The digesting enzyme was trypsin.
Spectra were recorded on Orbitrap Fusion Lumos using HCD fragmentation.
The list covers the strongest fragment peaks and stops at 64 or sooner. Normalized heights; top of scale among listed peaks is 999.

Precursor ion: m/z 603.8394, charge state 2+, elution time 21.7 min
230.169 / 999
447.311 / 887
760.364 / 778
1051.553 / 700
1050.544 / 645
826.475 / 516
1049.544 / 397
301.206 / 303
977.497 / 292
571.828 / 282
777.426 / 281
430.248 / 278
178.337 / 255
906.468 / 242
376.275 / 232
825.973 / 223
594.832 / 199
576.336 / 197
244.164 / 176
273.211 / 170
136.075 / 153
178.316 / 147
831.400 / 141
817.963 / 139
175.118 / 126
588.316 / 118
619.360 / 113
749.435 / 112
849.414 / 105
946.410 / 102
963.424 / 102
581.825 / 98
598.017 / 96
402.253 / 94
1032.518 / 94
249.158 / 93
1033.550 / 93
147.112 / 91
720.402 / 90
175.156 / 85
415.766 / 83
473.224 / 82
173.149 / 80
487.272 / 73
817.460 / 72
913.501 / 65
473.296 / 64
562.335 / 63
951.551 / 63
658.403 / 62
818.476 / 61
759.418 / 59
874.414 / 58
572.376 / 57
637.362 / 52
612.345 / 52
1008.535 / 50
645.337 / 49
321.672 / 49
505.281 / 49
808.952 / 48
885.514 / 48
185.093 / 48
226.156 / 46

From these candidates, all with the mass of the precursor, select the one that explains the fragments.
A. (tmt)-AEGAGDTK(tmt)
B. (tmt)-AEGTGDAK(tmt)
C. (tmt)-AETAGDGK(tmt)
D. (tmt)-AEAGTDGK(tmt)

Candidate B.

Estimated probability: 99%
Labelled peaks:
230.169  cleaved tag
273.211  a1
301.206  b1
376.275  y1
402.253  a2
430.248  b2
447.311  y2
487.272  b3
562.335  y3
588.316  b4
594.832  prec-H2O++
619.360  y4
645.337  b5
720.402  y5
759.418  y6-H2O
760.364  b6
777.426  y6
831.400  b7
906.468  y7